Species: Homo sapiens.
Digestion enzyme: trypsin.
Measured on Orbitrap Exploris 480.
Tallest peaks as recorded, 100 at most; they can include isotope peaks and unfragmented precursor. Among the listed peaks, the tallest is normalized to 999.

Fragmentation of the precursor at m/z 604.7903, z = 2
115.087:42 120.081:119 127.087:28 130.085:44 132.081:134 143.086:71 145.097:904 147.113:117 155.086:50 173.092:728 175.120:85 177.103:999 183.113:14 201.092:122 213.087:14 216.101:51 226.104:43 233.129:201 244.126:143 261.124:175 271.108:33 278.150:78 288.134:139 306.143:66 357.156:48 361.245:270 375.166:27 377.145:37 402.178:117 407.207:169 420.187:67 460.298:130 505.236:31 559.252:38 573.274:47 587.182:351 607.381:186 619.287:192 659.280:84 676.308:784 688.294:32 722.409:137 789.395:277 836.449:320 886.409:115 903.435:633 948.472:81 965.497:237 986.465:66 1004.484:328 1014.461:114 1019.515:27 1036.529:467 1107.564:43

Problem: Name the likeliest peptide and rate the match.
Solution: [Carbamidomethyl]-FTNIGPDTMR [85%]; something unlisted [15%]

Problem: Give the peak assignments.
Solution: y1 175.120, y3 407.207, y5 619.287, y6 676.308, y7 789.395, y9 1004.484, b2 306.143, b3 420.187, y6-NH3 659.280, y9-H2O 986.465, b2-H2O 288.134, b3-H2O 402.178, a1 177.103, a2 278.150, int(PD) 213.087, imm F 120.081

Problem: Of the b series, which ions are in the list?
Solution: b2 and b3.

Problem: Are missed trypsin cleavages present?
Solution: None were missed.

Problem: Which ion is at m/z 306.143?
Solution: The peak at m/z 306.143 is the ion b2, which here means the first 2 residues (FT), charge 1+.

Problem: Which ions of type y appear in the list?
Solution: y1, y3, y5, y6, y7 and y9.